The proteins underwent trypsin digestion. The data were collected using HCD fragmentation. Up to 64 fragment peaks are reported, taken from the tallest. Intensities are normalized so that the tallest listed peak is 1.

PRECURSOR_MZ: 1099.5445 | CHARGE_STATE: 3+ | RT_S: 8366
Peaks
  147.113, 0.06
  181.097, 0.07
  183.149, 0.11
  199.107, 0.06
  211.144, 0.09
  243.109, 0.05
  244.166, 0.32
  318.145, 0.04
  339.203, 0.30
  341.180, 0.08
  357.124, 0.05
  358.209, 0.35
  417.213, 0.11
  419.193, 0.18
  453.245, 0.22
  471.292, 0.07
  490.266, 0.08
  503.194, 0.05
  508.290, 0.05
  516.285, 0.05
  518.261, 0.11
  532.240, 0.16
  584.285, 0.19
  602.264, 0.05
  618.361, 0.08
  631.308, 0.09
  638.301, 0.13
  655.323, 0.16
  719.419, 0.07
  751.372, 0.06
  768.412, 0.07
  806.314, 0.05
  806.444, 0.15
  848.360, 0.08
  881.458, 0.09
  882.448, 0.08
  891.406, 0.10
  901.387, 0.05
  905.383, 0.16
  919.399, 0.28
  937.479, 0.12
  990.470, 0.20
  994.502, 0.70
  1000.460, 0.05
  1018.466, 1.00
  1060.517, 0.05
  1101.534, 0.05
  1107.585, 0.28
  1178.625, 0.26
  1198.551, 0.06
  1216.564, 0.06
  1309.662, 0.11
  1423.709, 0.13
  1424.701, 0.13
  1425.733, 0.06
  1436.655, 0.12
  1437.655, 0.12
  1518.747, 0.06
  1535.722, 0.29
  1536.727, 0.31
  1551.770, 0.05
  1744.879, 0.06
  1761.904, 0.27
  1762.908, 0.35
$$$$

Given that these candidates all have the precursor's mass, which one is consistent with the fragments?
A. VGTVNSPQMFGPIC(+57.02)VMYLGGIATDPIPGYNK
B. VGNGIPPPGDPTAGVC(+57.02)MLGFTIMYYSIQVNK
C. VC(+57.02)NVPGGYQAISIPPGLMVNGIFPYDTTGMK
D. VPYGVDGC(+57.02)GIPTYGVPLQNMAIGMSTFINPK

The answer is D. Matched b and y ions stand at 1 for A, 1 for B, 1 for C and 24 for D.

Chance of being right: 99%
Identified fragments: 147.11: y1, 181.10: int PT-H2O, 183.15: int IP-CO, 199.11: int PT, 211.14: int IP, 243.11: int QN, 244.17: y2, 318.15: int PYG, 339.20: int PLQ, 341.18: y3-NH3, 358.21: y3, 417.21: b4, 419.19: int PTYG, 453.25: int PLQN, 471.29: y4, 516.29: b5, 518.26: int PTYGV, 532.24: int PYGVD, 584.29: int PLQNM, 618.36: y5, 631.31: b6, 655.32: int PLQNMA, 806.44: y7, 848.36: b8, 881.46: y16^2, 905.38: b9, 937.48: y8, 990.47: a10, 994.50: y9, 1000.46: b10-H2O, 1018.47: b10, 1107.59: y10, 1178.63: y11, 1198.55: b12-H2O, 1216.56: b12, 1309.66: y12, 1423.71: y13, 1424.70: y13 13C, 1436.66: b14, 1437.66: b14 13C, 1535.72: b15, 1536.73: b15 13C, 1551.77: y14, 1744.88: y16-NH3, 1761.90: y16, 1762.91: y16 13C